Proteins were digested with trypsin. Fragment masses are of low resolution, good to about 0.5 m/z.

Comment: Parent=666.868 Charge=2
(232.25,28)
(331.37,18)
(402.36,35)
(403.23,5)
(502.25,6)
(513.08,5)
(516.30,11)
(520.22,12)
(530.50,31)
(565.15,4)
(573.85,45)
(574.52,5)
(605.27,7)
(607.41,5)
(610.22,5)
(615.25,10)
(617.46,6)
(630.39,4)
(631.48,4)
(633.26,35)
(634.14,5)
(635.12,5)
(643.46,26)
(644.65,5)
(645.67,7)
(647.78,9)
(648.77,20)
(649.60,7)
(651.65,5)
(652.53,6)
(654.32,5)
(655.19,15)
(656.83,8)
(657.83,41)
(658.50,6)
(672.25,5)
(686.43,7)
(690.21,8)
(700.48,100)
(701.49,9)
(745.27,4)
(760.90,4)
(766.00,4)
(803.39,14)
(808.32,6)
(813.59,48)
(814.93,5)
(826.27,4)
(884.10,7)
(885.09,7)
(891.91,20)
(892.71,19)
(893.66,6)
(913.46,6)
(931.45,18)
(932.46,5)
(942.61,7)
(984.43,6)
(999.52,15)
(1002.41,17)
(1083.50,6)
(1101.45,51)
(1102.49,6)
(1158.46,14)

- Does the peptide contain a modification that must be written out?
  No, nothing to report.

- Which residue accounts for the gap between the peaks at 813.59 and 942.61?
  Here the gap is 129.02, a match for glutamate (E) with its residue mass of 129.04.

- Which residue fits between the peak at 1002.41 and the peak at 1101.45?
  Gap: 99.04 | Match: valine (V) | Residue mass: 99.07

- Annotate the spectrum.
  232.25 (y2 +GR), 331.37 (y3 +V), 402.36 (y4 +A), 530.50 (y5 +Q), 643.46 (y6 +L), 700.48 (y7 +G), 813.59 (y8 +I), 942.61 (y9 +E), 999.52 (y10 +G), 573.85 (y11²⁺ +F), 617.46 (y12²⁺ +S), 520.22 (b5), 633.26 (b6 +I), 690.21 (b7 +G), 803.39 (b8 +L), 931.45 (b9 +Q), 1002.41 (b10 +A), 1101.45 (b11 +V), 1158.46 (b12 +G), 502.25 (b5-H2O), 615.25 (b6-H2O), 672.25 (b7-H2O), 913.46 (b9-H2O), 984.43 (b10-H2O), 1083.50 (b11-H2O), 605.27 (a6), 657.83 (parent-H2O²⁺), 403.23 (y4 isotope), 634.14 (b6 isotope), 644.65 (y6 isotope), 701.49 (y7 isotope), 932.46 (b9 isotope), 1102.49 (b11 isotope)

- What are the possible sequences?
  VSFGEIGLQAVGR
Probability correct: 0.99
Next best: none close

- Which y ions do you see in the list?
  y2, y3, y4, y5, y6, y7, y8, y9, y10, y11 and y12.